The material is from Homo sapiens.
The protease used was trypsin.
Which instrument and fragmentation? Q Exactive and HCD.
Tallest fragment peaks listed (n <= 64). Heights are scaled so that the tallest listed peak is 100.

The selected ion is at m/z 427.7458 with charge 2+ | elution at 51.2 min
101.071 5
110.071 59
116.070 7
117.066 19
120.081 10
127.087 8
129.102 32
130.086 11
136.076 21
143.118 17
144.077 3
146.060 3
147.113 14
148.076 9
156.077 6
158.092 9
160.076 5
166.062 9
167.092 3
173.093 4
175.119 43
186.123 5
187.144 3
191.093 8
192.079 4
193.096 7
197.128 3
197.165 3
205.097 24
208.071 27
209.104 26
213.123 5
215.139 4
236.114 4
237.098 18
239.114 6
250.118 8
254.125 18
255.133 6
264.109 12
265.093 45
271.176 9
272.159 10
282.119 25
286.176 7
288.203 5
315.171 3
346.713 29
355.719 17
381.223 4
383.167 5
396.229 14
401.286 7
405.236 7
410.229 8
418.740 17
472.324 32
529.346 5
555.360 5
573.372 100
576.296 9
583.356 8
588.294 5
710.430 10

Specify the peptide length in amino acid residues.
7 residues.

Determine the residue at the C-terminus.
It is arginine (R).

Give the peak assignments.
[(175.119, "y1"), (288.203, "y2"), (401.286, "y3"), (472.324, "y4"), (573.372, "y5"), (710.430, "y6"), (355.719, "y6^2"), (282.119, "b2"), (383.167, "b3"), (158.092, "y1-NH3"), (271.176, "y2-NH3"), (555.360, "y5-H2O"), (346.713, "y6-H2O^2"), (264.109, "b2-H2O"), (117.066, "a1"), (254.125, "a2"), (418.740, "parent-H2O^2"), (173.093, "int TA"), (239.114, "int HT"), (286.176, "int TAL"), (110.071, "imm(H)")]

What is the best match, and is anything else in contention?
[+57.0215]-SHTALLR (85%)

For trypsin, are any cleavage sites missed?
Missed sites: 0.

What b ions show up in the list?
b2 and b3.

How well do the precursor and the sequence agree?
Error in ppm: +0.1 (calculated m/z 427.7458).

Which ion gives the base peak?
The ion y5 accounts for m/z 573.372: the last 5 residues (TALLR), charge 1+.